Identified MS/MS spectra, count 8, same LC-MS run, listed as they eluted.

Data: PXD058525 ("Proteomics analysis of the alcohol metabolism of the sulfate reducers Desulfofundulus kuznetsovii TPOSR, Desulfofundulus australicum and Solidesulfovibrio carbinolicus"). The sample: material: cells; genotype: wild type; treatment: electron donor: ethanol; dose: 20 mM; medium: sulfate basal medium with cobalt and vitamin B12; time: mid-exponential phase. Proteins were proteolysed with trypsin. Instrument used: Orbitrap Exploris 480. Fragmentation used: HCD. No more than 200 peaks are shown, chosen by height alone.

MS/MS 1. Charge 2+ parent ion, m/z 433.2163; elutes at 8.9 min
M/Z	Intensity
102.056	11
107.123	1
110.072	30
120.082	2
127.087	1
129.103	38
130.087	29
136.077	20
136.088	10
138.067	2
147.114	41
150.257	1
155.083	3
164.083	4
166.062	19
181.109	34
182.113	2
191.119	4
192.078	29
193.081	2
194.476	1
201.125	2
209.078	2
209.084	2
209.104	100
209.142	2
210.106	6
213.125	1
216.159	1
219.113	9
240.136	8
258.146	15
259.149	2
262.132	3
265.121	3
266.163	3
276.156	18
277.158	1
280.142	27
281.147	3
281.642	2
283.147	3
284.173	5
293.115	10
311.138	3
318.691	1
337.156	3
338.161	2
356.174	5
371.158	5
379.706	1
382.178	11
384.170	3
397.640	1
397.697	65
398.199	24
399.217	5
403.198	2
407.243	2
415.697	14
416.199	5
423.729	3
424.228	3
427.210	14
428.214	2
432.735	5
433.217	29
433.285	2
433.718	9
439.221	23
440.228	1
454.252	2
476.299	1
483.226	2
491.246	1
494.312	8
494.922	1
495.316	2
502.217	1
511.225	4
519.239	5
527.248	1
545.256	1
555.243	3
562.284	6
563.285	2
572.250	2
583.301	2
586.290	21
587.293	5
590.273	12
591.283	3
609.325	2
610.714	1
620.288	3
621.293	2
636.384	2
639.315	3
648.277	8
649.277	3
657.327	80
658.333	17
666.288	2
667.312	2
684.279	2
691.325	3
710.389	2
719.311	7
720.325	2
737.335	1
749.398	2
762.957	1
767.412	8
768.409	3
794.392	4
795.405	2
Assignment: AHAFYEK
Conf.: 0.99
Intensity explained: 75%
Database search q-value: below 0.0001
Residues the ladder does not order: none
Peak annotations: imm E 102.056, imm H 110.072, imm F 120.082, y1-H2O 129.103, y1-NH3 130.087, imm Y 136.077, y1 147.114, a2 181.109, a2 iso1 182.113, internal-AF-CO 191.119, b2 209.104, b2 iso1 210.106, internal-AF 219.113, y2-H2O 258.146, y2-H2O iso1 259.149, b3-H2O 262.132, internal-YE-CO 265.121, y2 276.156, y2 iso1 277.158, b3 280.142, b3 iso1 281.147, internal-FY-CO 283.147, internal-YE 293.115, internal-FY 311.138, internal-HAF 356.174, internal-AFY 382.178, y6(2+) 397.697, y6(2+) iso1 398.199, a4 399.217, b4 427.210, b4 iso1 428.214, p(2+) 433.217, p(2+) iso1 433.718, y3 439.221, y3 iso1 440.228, internal-AFYE 511.225, internal-HAFY 519.239, y4 586.290, y4 iso1 587.293, b5 590.273, y5-H2O 639.315, y5 657.327, y5 iso1 658.333, y6 794.392

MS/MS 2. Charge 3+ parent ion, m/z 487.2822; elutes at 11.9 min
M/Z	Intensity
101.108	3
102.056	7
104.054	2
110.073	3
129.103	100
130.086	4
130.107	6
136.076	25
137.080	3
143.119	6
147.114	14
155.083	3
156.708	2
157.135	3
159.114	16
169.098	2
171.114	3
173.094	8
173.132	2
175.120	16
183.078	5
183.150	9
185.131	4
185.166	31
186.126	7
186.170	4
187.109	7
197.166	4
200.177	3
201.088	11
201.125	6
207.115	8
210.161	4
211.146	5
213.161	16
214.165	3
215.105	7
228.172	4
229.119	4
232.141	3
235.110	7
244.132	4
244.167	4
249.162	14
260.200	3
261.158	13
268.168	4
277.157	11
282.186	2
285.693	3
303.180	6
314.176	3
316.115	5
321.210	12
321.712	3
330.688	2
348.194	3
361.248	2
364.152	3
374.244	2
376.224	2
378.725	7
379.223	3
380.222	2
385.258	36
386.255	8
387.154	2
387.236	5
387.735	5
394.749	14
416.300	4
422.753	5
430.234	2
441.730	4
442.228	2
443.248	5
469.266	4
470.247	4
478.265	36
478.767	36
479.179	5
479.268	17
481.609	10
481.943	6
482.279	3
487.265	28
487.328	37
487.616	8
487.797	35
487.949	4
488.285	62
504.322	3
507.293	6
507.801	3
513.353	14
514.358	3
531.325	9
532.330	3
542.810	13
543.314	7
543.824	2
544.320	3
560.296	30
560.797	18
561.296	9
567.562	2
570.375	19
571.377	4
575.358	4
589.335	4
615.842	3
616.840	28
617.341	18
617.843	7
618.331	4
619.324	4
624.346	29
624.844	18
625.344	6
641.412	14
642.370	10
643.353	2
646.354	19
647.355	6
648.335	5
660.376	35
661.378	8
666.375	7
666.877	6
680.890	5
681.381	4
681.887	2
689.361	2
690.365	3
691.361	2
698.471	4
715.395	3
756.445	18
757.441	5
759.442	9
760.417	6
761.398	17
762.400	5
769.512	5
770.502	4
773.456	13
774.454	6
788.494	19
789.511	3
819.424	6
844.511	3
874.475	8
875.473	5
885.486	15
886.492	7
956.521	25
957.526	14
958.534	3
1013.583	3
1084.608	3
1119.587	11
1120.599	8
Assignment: VLYAEDAGKPLRK
Conf.: 0.95
Intensity explained: 27%
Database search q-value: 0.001
Residues the ladder does not order: E5-D6, G8-K9, L11-R12
Peak annotations: imm K 101.108, imm E 102.056, y1-H2O 129.103, y1-NH3 130.086, y1-H2O iso1 130.107, imm Y 136.076, imm Y iso1 137.080, y1 147.114, a2 185.166, a2 iso1 186.170, b2 213.161, b2 iso1 214.165, internal-AED 316.115, internal-LYA 348.194, internal-YAE 364.152, b3 376.224, y7(2+) 385.258, internal-AEDA 387.154, y3 416.300, internal-YAED 479.179, p-NH3(3+) 481.609, p-NH3(3+) iso1 481.943, p-NH3(3+) iso2 482.279, y9(2+) 507.293, y4 513.353, y4 iso1 514.358, y10(2+) 542.810, y10(2+) iso1 543.314, y11(2+) 624.346, y11(2+) iso1 624.844, y11(2+) iso2 625.344, y12(2+) 680.890, y6 698.471, y7 769.512, y9 1013.583, y10 1084.608
Probable second peptide in the scan: VDLGGGGTVAK, 2+, precursor 487.27. Ions: b2 215.105, y7 589.335, y8 646.354, y9 759.442, y10 874.475

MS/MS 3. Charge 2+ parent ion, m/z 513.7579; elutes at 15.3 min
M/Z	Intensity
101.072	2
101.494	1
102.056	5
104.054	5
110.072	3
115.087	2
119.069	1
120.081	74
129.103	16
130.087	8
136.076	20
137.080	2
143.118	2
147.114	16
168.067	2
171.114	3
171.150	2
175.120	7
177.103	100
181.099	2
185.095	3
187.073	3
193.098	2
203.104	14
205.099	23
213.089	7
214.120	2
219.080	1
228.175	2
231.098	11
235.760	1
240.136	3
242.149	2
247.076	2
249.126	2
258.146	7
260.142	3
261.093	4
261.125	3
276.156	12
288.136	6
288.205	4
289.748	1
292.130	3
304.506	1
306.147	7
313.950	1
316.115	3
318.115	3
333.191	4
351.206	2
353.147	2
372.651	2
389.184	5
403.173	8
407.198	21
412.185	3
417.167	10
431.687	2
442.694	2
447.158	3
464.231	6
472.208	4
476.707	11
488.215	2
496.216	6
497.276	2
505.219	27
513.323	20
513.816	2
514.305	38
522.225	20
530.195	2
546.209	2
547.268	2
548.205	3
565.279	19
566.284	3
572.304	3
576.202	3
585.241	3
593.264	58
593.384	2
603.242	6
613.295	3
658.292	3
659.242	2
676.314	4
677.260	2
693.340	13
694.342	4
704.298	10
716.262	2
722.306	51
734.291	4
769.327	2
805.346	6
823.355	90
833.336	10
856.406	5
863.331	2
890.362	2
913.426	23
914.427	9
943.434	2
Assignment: IGYQTMTGR
Conf.: 0.90
Intensity explained: 14%
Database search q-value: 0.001
Residues the ladder does not order: T7-G8
Peak annotations: imm Q 101.072, imm M 104.054, imm Y 136.076, imm Y iso1 137.080, a2 143.118, b2 171.114, y1 175.120, y3 333.191, y4 464.231, y5-H2O 547.268, y5 565.279, y5 iso1 566.284, b6-H2O 676.314, y6 693.340, y6 iso1 694.342, y7 856.406, y8 913.426, y8 iso1 914.427
Probable second peptide in the scan: GFTEADMEK, 2+, precursor 514.23. Ions: y1 147.114, b2 205.099, y2 276.156, b3 306.147, y3 407.198, y4 522.225, y5 593.264, y6 722.306, y7 823.355

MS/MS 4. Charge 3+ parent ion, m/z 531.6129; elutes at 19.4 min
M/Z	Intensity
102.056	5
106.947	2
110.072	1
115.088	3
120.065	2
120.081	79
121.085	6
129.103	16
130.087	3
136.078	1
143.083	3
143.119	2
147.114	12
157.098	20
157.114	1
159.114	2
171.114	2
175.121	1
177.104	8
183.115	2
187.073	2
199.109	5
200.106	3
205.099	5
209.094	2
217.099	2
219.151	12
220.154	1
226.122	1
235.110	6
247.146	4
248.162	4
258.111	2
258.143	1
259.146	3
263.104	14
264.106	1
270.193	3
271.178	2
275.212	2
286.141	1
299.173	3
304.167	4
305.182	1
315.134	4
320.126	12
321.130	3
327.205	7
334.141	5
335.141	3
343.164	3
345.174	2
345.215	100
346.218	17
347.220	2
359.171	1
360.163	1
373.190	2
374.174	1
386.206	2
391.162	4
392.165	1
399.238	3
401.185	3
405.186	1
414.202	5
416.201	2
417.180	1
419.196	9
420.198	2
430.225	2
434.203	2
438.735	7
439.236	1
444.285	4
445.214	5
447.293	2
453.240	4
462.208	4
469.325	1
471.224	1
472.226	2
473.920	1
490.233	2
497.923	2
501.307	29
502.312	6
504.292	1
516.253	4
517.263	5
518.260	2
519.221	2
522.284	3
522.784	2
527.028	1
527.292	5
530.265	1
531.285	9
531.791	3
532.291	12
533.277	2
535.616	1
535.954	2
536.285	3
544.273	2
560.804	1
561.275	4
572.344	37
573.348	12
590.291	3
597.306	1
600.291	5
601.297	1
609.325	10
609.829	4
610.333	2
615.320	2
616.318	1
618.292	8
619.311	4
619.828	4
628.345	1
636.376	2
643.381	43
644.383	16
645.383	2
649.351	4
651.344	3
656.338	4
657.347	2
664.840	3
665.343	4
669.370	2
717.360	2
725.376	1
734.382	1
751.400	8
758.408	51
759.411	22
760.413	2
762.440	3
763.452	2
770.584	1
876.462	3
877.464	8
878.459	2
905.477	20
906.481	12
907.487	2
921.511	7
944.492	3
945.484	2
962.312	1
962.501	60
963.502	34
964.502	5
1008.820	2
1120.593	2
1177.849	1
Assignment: FVEPGSVDLSDTAKK
Conf.: 0.99
Intensity explained: 18%
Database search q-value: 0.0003
Residues the ladder does not order: F1-V2, G5-V7, S10-D11, T12-A13
Peak annotations: imm E 102.056, imm F 120.081, imm F iso1 121.085, y1-H2O 129.103, y1-NH3 130.087, y1 147.114, a2 219.151, a2 iso1 220.154, b2 247.146, y2 275.212, y8-H2O(2+) 430.225, y4 447.293, y11(2+) 560.804, y12(2+) 609.325, y12(2+) iso1 609.829, y12(2+) iso2 610.333, y6 649.351, y13-H2O(2+) 664.840, y13-NH3(2+) 665.343, y7 762.440, y8 877.464, b9 944.492, y11 1120.593
Probable second peptide in the scan: VGFDAAGVPTK, 2+, precursor 531.29. Ions: b2 157.098, y2 248.162, b3 304.167, y3 345.215, b4 419.196, y4 444.285, b5 490.233, y5 501.307, y6 572.344, b7 618.292, y7 643.381, b8 717.360, y8 758.408, y9 905.477, y10 962.501

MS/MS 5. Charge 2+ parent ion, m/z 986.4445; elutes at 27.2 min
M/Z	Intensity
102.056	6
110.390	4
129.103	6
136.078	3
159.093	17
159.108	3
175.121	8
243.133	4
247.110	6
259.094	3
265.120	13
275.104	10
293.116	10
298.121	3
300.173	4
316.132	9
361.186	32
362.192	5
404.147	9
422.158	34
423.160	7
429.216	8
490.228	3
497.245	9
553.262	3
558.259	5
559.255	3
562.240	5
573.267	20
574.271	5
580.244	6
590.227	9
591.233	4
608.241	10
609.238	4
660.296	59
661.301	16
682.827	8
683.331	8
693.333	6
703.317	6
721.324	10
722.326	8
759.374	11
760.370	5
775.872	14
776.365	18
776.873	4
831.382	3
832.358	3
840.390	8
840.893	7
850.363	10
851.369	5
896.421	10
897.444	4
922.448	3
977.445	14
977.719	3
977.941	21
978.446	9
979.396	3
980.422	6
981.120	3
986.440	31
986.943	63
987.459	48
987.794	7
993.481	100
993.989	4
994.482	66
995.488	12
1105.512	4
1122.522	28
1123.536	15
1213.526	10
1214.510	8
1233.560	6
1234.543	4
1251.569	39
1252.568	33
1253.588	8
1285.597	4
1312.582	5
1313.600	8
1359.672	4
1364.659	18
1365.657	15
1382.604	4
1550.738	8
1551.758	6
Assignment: EYEWLEEPHVSPDGER
Conf.: 0.99
Intensity explained: 83%
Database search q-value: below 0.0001
Residues the ladder does not order: E1-Y2, P12-D13, G14-E15
Peak annotations: a1 102.056, imm Y 136.078, imm W 159.093, y1 175.121, internal-LE 243.133, internal-EE 259.094, a2 265.120, b2-H2O 275.104, b2 293.116, internal-EW-H2O 298.121, internal-WL 300.173, internal-EW 316.132, y3 361.186, y3 iso1 362.192, b3-H2O 404.147, b3 422.158, b3 iso1 423.160, internal-EWL 429.216, y9(2+) 497.245, y10-NH3(2+) 553.262, internal-EWLE 558.259, y5 573.267, y5 iso1 574.271, a4 580.244, b4-H2O 590.227, b4-H2O iso1 591.233, b4 608.241, y6 660.296, y6 iso1 661.301, y12(2+) 682.827, y12(2+) iso1 683.331, a5 693.333, b5-H2O 703.317, b5 721.324, b5 iso1 722.326, y7 759.374, y13(2+) 775.872, y14-H2O(2+) 831.382, b6-H2O 832.358, y14(2+) 840.390, y14(2+) iso1 840.893, b6 850.363, b6 iso1 851.369, y8 896.421, p-H2O(2+) 977.445, p-NH3(2+) 977.941, p-NH3(2+) iso1 978.446, b7 979.396, p(2+) 986.440, p(2+) iso1 986.943, y9 993.481, y9 iso1 994.482, y9 iso2 995.488, y10-NH3 1105.512, y10 1122.522, b9 1213.526, y11-H2O 1233.560, y11-NH3 1234.543, y11 1251.569, y11 iso1 1252.568, b10 1312.582, y12 1364.659, y12 iso1 1365.657, y13 1550.738

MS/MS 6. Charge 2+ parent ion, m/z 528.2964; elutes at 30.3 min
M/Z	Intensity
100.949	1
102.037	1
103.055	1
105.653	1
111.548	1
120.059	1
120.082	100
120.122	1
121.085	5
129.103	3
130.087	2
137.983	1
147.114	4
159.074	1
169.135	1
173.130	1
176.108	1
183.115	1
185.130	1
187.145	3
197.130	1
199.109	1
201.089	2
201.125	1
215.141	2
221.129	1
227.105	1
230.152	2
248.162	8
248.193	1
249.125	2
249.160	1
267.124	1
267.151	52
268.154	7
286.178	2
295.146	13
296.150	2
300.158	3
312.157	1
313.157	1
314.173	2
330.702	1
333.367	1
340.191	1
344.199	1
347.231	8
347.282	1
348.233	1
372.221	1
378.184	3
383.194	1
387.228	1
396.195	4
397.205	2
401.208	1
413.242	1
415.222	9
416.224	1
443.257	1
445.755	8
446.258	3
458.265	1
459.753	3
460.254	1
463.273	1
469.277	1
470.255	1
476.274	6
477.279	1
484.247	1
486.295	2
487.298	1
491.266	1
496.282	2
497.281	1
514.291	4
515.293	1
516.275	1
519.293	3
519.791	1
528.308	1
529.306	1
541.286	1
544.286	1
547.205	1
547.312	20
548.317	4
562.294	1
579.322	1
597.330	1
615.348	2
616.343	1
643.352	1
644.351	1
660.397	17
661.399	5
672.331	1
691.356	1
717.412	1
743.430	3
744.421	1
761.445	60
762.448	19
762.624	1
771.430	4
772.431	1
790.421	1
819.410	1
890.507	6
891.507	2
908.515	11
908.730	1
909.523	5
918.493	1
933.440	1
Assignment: FFTLAEVTK
Conf.: 0.99
Intensity explained: 88%
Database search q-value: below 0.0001
Residues the ladder does not order: none
Peak annotations: imm F 120.082, imm F iso1 121.085, y1-H2O 129.103, y1-NH3 130.087, y1 147.114, internal-VT-CO 173.130, internal-VT-H2O 183.115, internal-LA 185.130, internal-TL-CO 187.145, internal-TL-H2O 197.130, internal-AE 201.089, internal-VT 201.125, internal-TL 215.141, internal-FT-CO 221.129, y2-H2O 230.152, y2 248.162, internal-FT 249.125, a2 267.151, a2 iso1 268.154, internal-TLA 286.178, b2 295.146, b2 iso1 296.150, internal-AEV 300.158, internal-LAE 314.173, y6(2+) 330.702, y3 347.231, y3 iso1 348.233, y7-H2O(2+) 372.221, b3-H2O 378.184, b3 396.195, internal-AEVT 401.208, internal-LAEV 413.242, internal-TLAE 415.222, internal-TLAE iso1 416.224, y8-H2O(2+) 445.755, y8-H2O(2+) iso1 446.258, y4-H2O 458.265, y4 476.274, y4 iso1 477.279, b4-H2O 491.266, p-H2O(2+) 519.293, p-H2O(2+) iso1 519.791, y5 547.312, y5 iso1 548.317, y6 660.397, y6 iso1 661.399, b6-H2O 691.356, y7-H2O 743.430, y7-NH3 744.421, y7 761.445, y7 iso1 762.448, b7-H2O 790.421, y8-H2O 890.507, y8-H2O iso1 891.507, y8 908.515, y8 iso1 909.523

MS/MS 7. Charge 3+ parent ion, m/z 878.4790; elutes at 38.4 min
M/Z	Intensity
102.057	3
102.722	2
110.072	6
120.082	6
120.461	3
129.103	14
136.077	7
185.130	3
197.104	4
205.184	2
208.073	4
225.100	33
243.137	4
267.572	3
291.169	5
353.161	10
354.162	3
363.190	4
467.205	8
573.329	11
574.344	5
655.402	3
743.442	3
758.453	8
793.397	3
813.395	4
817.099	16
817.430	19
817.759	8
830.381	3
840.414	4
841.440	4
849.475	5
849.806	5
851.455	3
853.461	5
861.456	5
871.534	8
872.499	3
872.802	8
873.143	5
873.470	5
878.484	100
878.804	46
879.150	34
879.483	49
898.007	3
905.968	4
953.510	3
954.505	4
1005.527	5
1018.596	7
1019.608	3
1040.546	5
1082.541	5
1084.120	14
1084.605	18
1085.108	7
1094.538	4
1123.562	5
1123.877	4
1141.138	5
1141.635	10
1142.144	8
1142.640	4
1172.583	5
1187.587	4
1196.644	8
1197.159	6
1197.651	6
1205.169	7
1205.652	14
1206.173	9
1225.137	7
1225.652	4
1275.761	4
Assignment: SHQNPYIIELYEKFLGKPLSEK
Conf.: 0.90
Intensity explained: 49%
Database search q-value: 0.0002
Residues the ladder does not order: P5-I7, I8-E9, L10-Y11, E12-K13, G16-K17, P18-L19, S20-K22
Peak annotations: imm E 102.057, imm H 110.072, imm F 120.082, y1-H2O 129.103, imm Y 136.077, a2 197.104, b2 225.100, internal-IE 243.137, b3 353.161, b3 iso1 354.162, y3 363.190, b4 467.205, y5 573.329, y7 758.453, b7 840.414, y21(3+) 849.475, y21(3+) iso1 849.806, y8 871.534, p-NH3(3+) 872.802, p-NH3(3+) iso1 873.143, p-NH3(3+) iso2 873.470, p(3+) 878.484, y9 1018.596, y9 iso1 1019.608, b9 1082.541, y18(2+) 1084.120, y19(2+) 1141.138, y19(2+) iso1 1141.635, y19(2+) iso2 1142.144, y19(2+) iso3 1142.640, y20-NH3(2+) 1196.644, y20(2+) 1205.169, y11 1275.761

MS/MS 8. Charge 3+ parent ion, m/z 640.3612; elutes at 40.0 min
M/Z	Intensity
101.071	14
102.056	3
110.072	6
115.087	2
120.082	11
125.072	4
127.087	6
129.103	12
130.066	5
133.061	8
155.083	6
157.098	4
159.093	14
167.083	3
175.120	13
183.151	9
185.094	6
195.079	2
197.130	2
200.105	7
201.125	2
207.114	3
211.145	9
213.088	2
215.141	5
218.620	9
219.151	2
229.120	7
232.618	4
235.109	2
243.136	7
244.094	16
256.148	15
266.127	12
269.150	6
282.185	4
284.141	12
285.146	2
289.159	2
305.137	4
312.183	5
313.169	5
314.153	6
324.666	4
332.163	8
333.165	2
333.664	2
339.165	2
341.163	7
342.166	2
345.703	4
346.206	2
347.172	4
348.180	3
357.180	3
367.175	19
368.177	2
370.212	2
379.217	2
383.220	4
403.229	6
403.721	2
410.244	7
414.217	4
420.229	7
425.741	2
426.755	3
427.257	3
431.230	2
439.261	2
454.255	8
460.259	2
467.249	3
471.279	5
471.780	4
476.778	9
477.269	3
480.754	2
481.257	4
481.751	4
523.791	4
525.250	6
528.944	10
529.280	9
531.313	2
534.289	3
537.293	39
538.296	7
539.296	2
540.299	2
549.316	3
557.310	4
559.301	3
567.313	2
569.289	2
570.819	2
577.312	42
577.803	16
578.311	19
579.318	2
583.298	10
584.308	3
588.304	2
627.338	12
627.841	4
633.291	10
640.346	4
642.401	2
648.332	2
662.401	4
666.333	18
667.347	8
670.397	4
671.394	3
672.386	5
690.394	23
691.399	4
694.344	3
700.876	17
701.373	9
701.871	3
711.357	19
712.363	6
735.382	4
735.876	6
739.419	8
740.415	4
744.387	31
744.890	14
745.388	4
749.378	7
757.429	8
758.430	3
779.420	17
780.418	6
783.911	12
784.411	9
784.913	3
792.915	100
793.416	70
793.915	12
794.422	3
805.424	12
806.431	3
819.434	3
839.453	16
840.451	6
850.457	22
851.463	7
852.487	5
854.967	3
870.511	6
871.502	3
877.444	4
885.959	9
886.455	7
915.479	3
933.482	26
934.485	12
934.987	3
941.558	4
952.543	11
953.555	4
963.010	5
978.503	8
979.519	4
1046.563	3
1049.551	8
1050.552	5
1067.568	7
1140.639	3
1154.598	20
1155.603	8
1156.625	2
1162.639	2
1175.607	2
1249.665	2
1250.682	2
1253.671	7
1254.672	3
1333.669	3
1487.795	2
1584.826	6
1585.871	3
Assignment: PLAQFLSLAQAIEPQHR
Conf.: 0.99
Intensity explained: 22%
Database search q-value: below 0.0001
Residues the ladder does not order: P1-L2, P14-Q15
Peak annotations: imm Q 101.071, imm E 102.056, imm H 110.072, imm F 120.082, y1 175.120, a2 183.151, b2 211.145, y4(2+) 269.150, b3 282.185, y2 312.183, y5-H2O(2+) 324.666, internal-AQF 347.172, b4 410.244, y7(2+) 425.741, internal-LAQF 460.259, y8-H2O(2+) 480.754, y8-NH3(2+) 481.257, y4 537.293, y4 iso1 538.296, y4 iso2 539.296, b5 557.310, a6 642.401, y5-H2O 648.332, y5 666.333, b6 670.397, b6 iso1 671.394, b7-H2O 739.419, b7 757.429, b7 iso1 758.430, y6 779.420, y6 iso1 780.418, y14(2+) 819.434, y7 850.457, y7 iso1 851.463, b8-H2O 852.487, y15(2+) 854.967, b8 870.511, b9 941.558, y8 978.503, y9 1049.551, y9 iso1 1050.552, b11 1140.639, y10 1162.639, y11 1249.665
Probable second peptide in the scan: HQTPLLDQLETGPWPSFVSDIKQEAAHR, 5+, precursor 640.93. Ions: b2 266.127, b3 367.175, y3 383.220, y4 454.255, b5 577.312, y5 583.298, b6 690.394, y6 711.357, b7 805.424, y7 839.453, b8 933.482, y8 952.543, b9 1046.563, y9 1067.568, y10 1154.598, b10 1175.607, y11 1253.671, y14 1584.826